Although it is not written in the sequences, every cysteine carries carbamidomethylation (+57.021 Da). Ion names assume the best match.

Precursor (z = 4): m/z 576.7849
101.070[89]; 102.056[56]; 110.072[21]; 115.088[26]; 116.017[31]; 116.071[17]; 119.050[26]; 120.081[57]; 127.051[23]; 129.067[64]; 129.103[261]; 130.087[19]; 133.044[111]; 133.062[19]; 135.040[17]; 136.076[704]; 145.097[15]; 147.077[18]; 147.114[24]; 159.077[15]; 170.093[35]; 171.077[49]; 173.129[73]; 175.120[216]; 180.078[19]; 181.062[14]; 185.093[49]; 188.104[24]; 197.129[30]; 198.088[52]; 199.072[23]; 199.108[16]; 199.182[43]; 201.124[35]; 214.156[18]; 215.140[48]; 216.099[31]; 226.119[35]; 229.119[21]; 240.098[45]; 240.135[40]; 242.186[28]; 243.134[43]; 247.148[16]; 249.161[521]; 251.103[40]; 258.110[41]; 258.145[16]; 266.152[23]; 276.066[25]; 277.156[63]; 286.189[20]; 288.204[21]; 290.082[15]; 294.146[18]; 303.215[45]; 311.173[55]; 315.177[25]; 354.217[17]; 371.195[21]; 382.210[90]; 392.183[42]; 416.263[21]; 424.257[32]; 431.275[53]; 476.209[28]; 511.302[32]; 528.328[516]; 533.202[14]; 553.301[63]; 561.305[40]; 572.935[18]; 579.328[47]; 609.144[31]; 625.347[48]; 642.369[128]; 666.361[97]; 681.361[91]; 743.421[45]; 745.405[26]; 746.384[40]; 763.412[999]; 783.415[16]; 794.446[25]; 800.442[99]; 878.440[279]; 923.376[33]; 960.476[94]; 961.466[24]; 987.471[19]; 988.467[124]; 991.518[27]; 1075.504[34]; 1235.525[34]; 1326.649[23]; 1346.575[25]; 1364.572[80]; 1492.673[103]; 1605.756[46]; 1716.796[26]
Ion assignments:
101.070,a1
102.056,immonium E
133.044,immonium C(cam)
175.120,y1
188.104,a2
198.088,b2-H2O
199.072,b2-NH3
216.099,b2
286.189,y2-NH3
303.215,y2
311.173,b3-H2O
354.217,int PQK
371.195,int LEQ
424.257,b4-H2O
431.275,y3
511.302,y4-NH3
528.328,y4
533.202,int KECD
553.301,b5-H2O
625.347,y5-NH3
642.369,y5
681.361,b6-H2O
743.421,y6
783.415,y7-NH3
794.446,b7-H2O
800.442,y7
960.476,y8
988.467,y16(2+)
1075.504,y9
1235.525,y10
1326.649,b11-H2O
1346.575,y11-H2O
1364.572,y11
1492.673,y12
1605.756,y13
1716.796,y14-NH3
Top candidate: QSLLEQLKECDCGTNPQKR
P(correct): 99%
Close rivals: -
Precursor error: +4.6 ppm | Bond coverage: 15 of 18 | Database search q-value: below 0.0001 | Protein match: Uncharacterized protein (FUT82_10905, A0A0B7GVF9) | Location: 238-256 | Measured neutral mass: 2303.110 Da

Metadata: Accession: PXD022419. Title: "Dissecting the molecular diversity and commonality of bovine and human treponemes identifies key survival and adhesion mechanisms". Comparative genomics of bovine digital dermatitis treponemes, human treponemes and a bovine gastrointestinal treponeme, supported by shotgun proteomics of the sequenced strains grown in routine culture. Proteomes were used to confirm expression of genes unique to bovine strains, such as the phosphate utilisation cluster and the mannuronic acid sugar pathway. Sample conditions: material: cell pellet. Enzyme used for proteolysis: trypsin. The measurements were made on Q Exactive.